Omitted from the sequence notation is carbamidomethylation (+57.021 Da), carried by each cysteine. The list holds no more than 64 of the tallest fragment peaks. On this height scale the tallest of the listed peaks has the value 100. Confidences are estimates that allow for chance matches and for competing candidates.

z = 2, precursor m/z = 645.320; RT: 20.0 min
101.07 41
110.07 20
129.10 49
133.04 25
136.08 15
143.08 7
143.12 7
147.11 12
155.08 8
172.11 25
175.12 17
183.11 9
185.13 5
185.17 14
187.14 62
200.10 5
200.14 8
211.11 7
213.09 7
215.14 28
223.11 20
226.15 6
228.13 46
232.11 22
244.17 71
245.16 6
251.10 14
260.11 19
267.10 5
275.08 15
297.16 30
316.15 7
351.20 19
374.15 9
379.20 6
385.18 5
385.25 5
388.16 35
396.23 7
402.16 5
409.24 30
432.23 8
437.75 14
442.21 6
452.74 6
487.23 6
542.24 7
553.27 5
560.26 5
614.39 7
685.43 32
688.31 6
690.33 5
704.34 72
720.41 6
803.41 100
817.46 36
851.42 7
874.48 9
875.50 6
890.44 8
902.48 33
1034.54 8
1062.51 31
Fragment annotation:
| m/z | ion |
|---|---|
| 803.41 | y8 |
| 704.34 | y7 |
| 244.17 | y2 |
| 129.10 | y1-H2O |
| 228.13 | b2 |
| 101.07 | imm(Q) |
| 388.16 | b3 |
| 902.48 | y9 |
| 1062.51 | y10 |
| 133.04 | imm(C(cam)) |
| 147.11 | y1 |
| 374.15 | internal NCV |
| 432.23 | y4 |
| 200.14 | a2 |
| 211.11 | b2-NH3 |
| 226.15 | y2-H2O |
| 487.23 | b4 |
Peptide: LNCVVGSQGMPK (99%)
Taxon: Homo sapiens
Observed mass: 1288.625 Da

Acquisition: The biological material was derived from Homo sapiens. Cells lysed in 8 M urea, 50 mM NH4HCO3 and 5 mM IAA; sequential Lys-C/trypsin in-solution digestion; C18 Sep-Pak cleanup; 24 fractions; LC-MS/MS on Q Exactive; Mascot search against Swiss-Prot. The sample: run type: fraction series; strain: Hep3B; material: cells; health: hepatocellular carcinoma; method: Q Exactive, data-dependent LC-MS/MS; fraction: fraction 6. Fragmentation type: HCD.